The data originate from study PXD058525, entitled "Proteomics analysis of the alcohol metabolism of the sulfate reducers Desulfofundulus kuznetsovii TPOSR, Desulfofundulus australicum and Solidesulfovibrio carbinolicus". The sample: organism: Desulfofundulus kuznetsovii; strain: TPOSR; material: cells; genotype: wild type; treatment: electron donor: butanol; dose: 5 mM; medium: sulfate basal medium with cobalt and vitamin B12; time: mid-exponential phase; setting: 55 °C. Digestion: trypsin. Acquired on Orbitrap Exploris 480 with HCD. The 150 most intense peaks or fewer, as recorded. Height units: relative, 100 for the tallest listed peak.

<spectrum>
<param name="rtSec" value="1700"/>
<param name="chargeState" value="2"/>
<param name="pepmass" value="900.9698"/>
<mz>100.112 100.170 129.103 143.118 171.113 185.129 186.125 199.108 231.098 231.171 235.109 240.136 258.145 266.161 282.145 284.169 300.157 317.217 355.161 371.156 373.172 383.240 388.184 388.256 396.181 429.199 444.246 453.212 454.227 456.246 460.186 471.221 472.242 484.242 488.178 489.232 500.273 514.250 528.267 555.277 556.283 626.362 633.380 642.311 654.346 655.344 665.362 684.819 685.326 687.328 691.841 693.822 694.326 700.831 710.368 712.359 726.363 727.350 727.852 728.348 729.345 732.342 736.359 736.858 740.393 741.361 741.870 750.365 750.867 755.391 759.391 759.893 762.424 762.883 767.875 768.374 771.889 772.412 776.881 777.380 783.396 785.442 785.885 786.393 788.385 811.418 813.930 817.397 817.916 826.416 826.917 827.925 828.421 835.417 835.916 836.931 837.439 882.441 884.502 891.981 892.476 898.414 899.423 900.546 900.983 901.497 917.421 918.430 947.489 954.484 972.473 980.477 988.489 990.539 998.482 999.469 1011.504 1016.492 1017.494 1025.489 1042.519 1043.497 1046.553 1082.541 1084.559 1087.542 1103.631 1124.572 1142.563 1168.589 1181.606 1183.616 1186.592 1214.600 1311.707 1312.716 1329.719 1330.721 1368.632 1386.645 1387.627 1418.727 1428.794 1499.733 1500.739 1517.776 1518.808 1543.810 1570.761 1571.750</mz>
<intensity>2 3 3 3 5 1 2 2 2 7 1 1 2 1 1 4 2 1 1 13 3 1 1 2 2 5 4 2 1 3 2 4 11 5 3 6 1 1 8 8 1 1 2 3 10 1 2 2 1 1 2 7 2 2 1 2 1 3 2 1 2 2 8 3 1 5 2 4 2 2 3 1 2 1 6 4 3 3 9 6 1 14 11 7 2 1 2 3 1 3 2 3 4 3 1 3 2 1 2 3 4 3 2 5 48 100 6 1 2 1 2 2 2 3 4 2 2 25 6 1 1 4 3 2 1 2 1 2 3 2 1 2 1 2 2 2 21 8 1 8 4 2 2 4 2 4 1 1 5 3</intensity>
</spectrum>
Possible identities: not identified